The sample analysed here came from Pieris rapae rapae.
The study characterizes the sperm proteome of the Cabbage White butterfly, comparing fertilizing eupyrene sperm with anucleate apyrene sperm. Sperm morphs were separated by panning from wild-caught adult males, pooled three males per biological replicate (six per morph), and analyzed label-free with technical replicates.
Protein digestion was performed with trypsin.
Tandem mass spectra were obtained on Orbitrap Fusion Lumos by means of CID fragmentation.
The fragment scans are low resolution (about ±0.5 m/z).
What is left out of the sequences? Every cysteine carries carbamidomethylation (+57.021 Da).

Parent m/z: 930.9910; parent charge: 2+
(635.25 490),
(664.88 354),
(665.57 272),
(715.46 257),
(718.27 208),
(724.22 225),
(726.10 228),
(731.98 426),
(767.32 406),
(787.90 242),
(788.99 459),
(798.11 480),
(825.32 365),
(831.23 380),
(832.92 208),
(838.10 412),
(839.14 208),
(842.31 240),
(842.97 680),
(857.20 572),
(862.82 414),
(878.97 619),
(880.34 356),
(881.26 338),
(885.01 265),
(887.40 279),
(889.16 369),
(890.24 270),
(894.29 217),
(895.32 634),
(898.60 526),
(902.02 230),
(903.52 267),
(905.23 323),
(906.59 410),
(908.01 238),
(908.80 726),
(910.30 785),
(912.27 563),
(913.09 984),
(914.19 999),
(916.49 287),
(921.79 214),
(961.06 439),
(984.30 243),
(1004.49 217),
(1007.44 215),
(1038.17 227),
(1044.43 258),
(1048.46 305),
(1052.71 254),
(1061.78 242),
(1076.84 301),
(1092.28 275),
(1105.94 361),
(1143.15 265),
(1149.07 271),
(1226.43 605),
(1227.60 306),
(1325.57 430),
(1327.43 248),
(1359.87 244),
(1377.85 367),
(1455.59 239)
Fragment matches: 1226.43 -> y10, 635.25 -> b6, 1325.57 -> y11, 731.98 -> y12++, 838.10 -> y14++, 767.32 -> y6, 880.34 -> y7, 1227.60 -> y10 M+1, 921.79 -> parent-H2O++, 718.27 -> b7-H2O
Candidates, best first: {"VSVIHVTNMISFNFPR": 0.99}
Modified residues: none
Calculated monoisotopic mass: 1859.9716 Da
Mass error: -2.2 ppm
Share of listed intensity explained: 16%
Bond coverage: 6 of 15
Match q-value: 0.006